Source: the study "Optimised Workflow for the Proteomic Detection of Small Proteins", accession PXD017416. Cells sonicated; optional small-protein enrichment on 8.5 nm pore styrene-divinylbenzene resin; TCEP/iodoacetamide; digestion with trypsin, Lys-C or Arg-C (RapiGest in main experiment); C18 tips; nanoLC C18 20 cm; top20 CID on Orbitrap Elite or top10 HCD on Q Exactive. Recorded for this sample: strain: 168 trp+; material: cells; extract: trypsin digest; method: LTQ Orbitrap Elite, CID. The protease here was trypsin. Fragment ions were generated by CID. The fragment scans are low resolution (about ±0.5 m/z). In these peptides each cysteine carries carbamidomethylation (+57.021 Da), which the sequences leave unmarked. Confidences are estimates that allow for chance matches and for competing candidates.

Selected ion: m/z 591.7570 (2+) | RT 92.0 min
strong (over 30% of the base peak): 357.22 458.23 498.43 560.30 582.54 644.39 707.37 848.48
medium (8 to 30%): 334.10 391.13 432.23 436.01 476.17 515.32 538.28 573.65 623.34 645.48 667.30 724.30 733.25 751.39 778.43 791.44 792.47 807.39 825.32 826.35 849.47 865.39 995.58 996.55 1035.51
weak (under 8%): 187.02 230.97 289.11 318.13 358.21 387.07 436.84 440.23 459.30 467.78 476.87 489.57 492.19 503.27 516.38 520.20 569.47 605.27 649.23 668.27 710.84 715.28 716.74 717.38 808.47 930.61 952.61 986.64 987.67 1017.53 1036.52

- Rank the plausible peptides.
  DDSSAFGAYLH
Estimated confidence: 99%

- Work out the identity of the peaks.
  230.97 b2; 318.13 b3; 387.07 b4-18; 432.23 y3; 458.23 b5-18; 459.30 b5-18 M+1; 476.17 b5; 476.87 y9^2; 503.27 y4; 560.30 y5; 582.54 parent-18^2; 605.27 b6-18; 623.34 b6; 707.37 y6; 733.25 b8-18; 751.39 b8; 778.43 y7; 865.39 y8; 952.61 y9